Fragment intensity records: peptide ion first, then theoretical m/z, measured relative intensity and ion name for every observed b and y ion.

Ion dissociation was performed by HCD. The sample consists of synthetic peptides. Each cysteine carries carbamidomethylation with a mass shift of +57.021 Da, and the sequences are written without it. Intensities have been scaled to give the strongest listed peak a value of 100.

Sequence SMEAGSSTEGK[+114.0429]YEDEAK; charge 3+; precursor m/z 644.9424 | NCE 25
147.113 [5] "y1" | 218.150 [7] "y2" | 219.080 [34] "b2" |
347.193 [4] "y3" | 348.122 [16] "b3" | 419.159 [4] "b4" |
462.219 [6] "y4" | 527.246 [4] "y8^2+" | 591.262 [6] "y5" |
591.767 [2] "y9^2+" | 642.291 [6] "y10^2+" | 685.807 [12] "y11^2+" |
729.323 [10] "y12^2+" | 754.325 [19] "y6" | 757.834 [50] "y13^2+" |
793.352 [63] "y14^2+" | 857.874 [100] "y15^2+" | 923.394 [4] "y16^2+" |
996.463 [3] "y7" | 1053.485 [16] "y8" | 1182.527 [7] "y9" |
1283.575 [4] "y10" | 1370.607 [3] "y11"

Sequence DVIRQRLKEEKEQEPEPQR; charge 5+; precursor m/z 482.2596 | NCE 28
175.119 [8] "y1" | 200.619 [24] "y3^2+" | 215.103 [2] "b2" |
303.178 [7] "y2" | 313.666 [5] "y5^2+" | 400.230 [100] "y3" |
508.955 [2] "b12^3+" | 529.273 [3] "y4" | 551.641 [17] "b13^3+" |
594.655 [47] "b14^3+" | 612.346 [1] "b5" | 626.326 [7] "y5" |
627.006 [17] "b15^3+" | 634.359 [2] "b10^2+" | 670.020 [12] "b16^3+" |
698.407 [3] "b11^2+" | 762.928 [2] "b12^2+"

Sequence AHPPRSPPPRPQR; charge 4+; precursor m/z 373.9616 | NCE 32
175.119 [6] "y1" | 209.103 [25] "b2" | 303.178 [1] "y2" |
364.212 [2] "y9^3+" | 375.722 [2] "y6^2+" | 396.563 [10] "y10^3+" |
400.230 [9] "y3" | 424.248 [6] "y7^2+" | 428.914 [100] "y11^3+" |
467.764 [6] "y8^2+" | 474.601 [3] "y12^3+" | 594.341 [2] "y10^2+"